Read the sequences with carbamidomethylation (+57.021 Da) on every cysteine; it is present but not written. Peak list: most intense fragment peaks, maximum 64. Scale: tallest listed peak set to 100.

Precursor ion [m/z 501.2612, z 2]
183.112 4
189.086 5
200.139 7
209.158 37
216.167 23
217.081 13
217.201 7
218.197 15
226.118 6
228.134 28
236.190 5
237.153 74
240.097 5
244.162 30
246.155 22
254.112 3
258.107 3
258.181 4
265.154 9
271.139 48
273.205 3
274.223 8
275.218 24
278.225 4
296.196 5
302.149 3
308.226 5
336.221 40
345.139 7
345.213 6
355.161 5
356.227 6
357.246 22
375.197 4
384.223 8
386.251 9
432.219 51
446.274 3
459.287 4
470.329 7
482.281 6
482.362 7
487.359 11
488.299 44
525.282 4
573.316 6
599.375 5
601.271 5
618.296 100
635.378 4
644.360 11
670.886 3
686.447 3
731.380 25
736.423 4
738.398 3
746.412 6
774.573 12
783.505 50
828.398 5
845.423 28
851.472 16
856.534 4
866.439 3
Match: (+43.01)-LNIWGEAR - very strong
Formula: C44H68N14O13; Precursor error: -1.2 ppm; Matched intensity: 33%; Protein: General transcription factor 3C polypeptide 1 (GTF3C1, Q12789); Position in protein: 1175-1182; Precursor neutral mass: 1000.508 Da; Order not fixed by the main ion series: A7-R8
Identified fragments: 246.155 (y2); 375.197 (y3); 432.219 (y4); 618.296 (y5); 731.380 (y6); 845.423 (y7); 271.139 (b2); 384.223 (b3); 601.271 (y5-NH3); 828.398 (y7-NH3); 254.112 (b2-NH3); 356.227 (a3); 240.097 (int(GEA-H2O)); 258.107 (int(GEA))

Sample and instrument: organism=Homo sapiens. Recorded for this sample: strain: BT-474; material: cultured breast cancer cells; extract: full proteome, hydrophilic strong anion exchange fractionation; fraction: 10. Protease: trypsin. MS/MS fragmentation: HCD.